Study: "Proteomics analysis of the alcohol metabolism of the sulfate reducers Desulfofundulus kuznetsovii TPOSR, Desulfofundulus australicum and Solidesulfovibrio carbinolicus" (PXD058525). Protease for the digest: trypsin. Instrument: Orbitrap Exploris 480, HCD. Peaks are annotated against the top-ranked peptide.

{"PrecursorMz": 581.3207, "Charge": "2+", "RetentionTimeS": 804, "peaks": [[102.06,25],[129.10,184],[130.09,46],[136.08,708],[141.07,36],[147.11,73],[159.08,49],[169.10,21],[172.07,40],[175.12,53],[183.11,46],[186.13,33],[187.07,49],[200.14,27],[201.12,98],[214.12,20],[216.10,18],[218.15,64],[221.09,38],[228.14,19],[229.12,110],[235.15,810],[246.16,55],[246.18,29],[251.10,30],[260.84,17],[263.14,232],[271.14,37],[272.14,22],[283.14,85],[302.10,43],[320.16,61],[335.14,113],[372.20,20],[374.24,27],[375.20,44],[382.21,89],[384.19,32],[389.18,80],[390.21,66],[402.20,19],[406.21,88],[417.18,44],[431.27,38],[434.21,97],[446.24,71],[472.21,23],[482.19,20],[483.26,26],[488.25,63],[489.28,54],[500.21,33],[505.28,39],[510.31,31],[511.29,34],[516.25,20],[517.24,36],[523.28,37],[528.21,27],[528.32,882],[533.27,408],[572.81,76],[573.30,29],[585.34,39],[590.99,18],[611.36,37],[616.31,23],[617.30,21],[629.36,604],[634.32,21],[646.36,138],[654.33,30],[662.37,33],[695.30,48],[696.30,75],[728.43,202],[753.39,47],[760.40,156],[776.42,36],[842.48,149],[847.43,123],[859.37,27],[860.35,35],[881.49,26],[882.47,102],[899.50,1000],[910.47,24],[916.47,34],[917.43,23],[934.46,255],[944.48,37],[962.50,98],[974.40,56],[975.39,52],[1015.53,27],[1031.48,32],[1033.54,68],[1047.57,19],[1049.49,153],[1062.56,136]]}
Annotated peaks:
m/z 147.11: y1
m/z 246.18: y2
m/z 374.24: y3
m/z 431.27: y4
m/z 528.32: y5
m/z 629.36: y6
m/z 728.43: y7
m/z 842.48: y8
m/z 899.50: y9
m/z 1062.56: y10
m/z 263.14: b2
m/z 320.16: b3
m/z 434.21: b4
m/z 533.27: b5
m/z 634.32: b6
m/z 916.47: b9
m/z 1015.53: b10
m/z 129.10: y1-H2O
m/z 130.09: y1-NH3
m/z 511.29: y5-NH3
m/z 611.36: y6-H2O
m/z 881.49: y9-H2O
m/z 882.47: y9-NH3
m/z 523.28: y10-NH3++
m/z 417.18: b4-NH3
m/z 516.25: b5-NH3
m/z 616.31: b6-H2O
m/z 617.30: b6-NH3
m/z 235.15: a2
m/z 406.21: a4
m/z 505.28: a5
m/z 572.81: prec-NH3++
m/z 172.07: internal-GN
m/z 183.11: internal-VT-H2O
m/z 186.13: internal-NV-CO
m/z 200.14: internal-QV-CO
m/z 201.12: internal-VT
m/z 214.12: internal-NV
m/z 221.09: internal-YG
m/z 228.14: internal-QV
m/z 271.14: internal-GNV
m/z 283.14: internal-PGQ
m/z 335.14: internal-YGN
m/z 382.21: internal-PGQV
m/z 384.19: internal-TPGQ
m/z 136.08: immonium Y
Likeliest peptide: VYGNVTPGQVK
ID confidence: 99%
Elemental formula: C52H84N14O16 | Theoretical neutral mass: 1160.6190 Da | Error: +6.8 ppm | Intensity explained: 71% | Bond coverage: 10 of 10 | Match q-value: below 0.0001 | From protein: NAD(P)H-dependent oxidoreductase subunit E (C3Y92_00825, A0A4P6HX88) | Precursor neutral mass: 1160.627 Da | Order not fixed by the main ion series: none